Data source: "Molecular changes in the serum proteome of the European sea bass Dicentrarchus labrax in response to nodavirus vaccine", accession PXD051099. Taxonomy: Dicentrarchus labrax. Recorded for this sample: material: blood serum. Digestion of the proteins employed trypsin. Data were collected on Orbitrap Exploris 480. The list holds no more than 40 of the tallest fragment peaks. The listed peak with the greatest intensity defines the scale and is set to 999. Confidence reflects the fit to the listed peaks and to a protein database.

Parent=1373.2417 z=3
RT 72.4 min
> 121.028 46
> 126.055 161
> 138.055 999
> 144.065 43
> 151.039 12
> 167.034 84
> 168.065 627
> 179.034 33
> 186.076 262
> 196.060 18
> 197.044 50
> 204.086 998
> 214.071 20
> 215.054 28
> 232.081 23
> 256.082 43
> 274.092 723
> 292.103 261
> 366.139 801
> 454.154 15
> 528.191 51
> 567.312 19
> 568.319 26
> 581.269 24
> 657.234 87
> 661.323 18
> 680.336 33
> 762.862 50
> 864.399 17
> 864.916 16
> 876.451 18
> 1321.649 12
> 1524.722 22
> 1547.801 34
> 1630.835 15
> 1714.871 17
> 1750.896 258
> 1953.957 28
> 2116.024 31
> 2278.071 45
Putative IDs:
  LLPDN[Glycan:HexNAc5Hex6NeuAc2]TTIVYNER (0.90)
Mods: an N-glycan of composition HexNAc5Hex6NeuAc2 on N5; Formula: C166H269N25O94; Theoretical neutral mass: 4116.7038 Da; Error: -0.1 ppm; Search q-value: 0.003; From protein: Saxitoxin and tetrodotoxin-binding protein 1 (A0A8C4IPC3); Residues: 66-78
Peak annotations: 138.055 -> HexNAc fragment oxonium, 144.065 -> HexNAc fragment oxonium, 168.065 -> HexNAc-2H2O oxonium, 186.076 -> HexNAc-H2O oxonium, 204.086 -> HexNAc oxonium, 274.092 -> NeuAc-H2O oxonium, 292.103 -> NeuAc oxonium, 366.139 -> HexHexNAc oxonium, 528.191 -> Hex2HexNAc oxonium, 581.269 -> y4, 657.234 -> HexHexNAcNeuAc oxonium, 661.323 -> y11^2, 680.336 -> y5, 876.451 -> y7-H2O, 1321.649 -> y11, 1547.801 -> Y0, 1750.896 -> Y1, 1953.957 -> Y2, 2116.024 -> Y3, 2278.071 -> Y4